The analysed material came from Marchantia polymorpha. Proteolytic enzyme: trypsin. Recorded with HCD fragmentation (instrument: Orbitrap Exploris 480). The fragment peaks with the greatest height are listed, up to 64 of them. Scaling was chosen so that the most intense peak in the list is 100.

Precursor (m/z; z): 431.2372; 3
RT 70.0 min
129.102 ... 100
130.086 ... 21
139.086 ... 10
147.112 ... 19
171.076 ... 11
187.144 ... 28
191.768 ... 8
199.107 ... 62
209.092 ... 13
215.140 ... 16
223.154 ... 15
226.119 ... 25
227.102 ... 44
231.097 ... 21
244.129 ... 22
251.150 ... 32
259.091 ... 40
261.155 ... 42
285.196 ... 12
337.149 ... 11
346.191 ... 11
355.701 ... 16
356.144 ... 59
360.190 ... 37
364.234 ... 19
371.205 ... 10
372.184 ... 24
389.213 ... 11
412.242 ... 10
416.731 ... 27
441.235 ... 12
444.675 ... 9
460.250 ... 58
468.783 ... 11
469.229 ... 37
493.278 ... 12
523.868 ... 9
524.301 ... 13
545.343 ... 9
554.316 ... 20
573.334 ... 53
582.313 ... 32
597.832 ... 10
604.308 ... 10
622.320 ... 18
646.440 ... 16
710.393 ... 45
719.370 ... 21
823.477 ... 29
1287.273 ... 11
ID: PEEILHLAQNK [0.99]
Chemical formula: C57H94N16O18
Error: -2.7 ppm
Bonds covered: 10 of 10
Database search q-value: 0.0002
From protein: Plasma membrane ATPase (AXG93_3856s1110, A0A176VXJ0)
Measured neutral mass: 1290.690 Da
Peptide ends: one end was not made by the enzyme
Matched peaks:
129.102,y1-18
130.086,y1-17
147.112,y1
199.107,a2
209.092,b2-18
223.154,internal LH-28
227.102,b2
231.097,internal EE-28
244.129,y2-17
251.150,internal LH
259.091,internal EE
261.155,y2
355.701,y6^2+
356.144,b3
360.190,b6^2+
364.234,internal ILH
371.205,y3-18
372.184,y3-17
389.213,y3
412.242,y7^2+
416.731,b7^2+
441.235,a4
460.250,y4
468.783,y8^2+
469.229,b4
493.278,internal EILH
524.301,y9-18^2+
554.316,a5
573.334,y5
582.313,b5
597.832,y10^2+
710.393,y6
719.370,b6
823.477,y7